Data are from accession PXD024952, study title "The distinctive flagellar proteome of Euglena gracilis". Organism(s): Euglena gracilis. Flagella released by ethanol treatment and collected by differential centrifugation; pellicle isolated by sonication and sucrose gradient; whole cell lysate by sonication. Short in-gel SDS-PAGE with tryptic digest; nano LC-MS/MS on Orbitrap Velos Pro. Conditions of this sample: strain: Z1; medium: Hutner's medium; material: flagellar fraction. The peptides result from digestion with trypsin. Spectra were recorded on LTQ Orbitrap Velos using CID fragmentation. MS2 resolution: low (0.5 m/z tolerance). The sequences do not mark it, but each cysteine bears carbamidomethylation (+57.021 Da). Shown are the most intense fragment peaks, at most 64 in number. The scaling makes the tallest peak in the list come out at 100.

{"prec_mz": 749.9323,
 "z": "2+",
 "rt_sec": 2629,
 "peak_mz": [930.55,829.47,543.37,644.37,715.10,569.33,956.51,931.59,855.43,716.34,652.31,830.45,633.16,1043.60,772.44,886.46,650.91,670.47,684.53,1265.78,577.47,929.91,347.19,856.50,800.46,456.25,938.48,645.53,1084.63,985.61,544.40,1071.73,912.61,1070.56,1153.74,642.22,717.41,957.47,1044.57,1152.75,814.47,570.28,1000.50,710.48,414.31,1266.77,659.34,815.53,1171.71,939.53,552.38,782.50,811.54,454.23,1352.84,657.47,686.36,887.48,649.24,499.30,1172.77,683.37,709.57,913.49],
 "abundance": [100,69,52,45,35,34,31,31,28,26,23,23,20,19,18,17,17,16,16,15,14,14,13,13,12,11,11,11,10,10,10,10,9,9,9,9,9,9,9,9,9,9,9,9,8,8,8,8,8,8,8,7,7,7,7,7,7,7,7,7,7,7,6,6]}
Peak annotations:
- y(3), 347.19
- y(5), 543.37
- y(6), 644.37
- y(7), 772.44
- y(8), 829.47
- y(9), 930.55
- y(10), 1043.60
- y(11), 1171.71
- y(12)++, 650.91
- b(4), 456.25
- b(5), 569.33
- b(6), 670.47
- b(8), 855.43
- b(9), 956.51
- b(11), 1152.75
- b(12), 1265.78
- b(13), 1352.84
- y(8)-H2O, 811.54
- b(5)-NH3, 552.38
- b(6)-H2O, 652.31
- b(9)-H2O, 938.48
- y(5) 13C, 544.40
- b(5) 13C, 570.28
- y(6) 13C, 645.53
- y(8) 13C, 830.45
- b(8) 13C, 856.50
- y(9) 13C, 931.59
- b(9) 13C, 957.47
- y(10) 13C, 1044.57
- y(11) 13C, 1172.77
- b(12) 13C, 1266.77
Ranking:
- VVEQLTGQTPVLSK	0.99
Elemental formula: C66H115N17O22 | Share of listed intensity explained: 65% | Cleavages seen: 11 of 13 | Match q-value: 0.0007 | Protein: Large ribosomal subunit protein uL5 (A0A7L5NT20) | Residues: 46-59 | Measured neutral mass: 1497.850 Da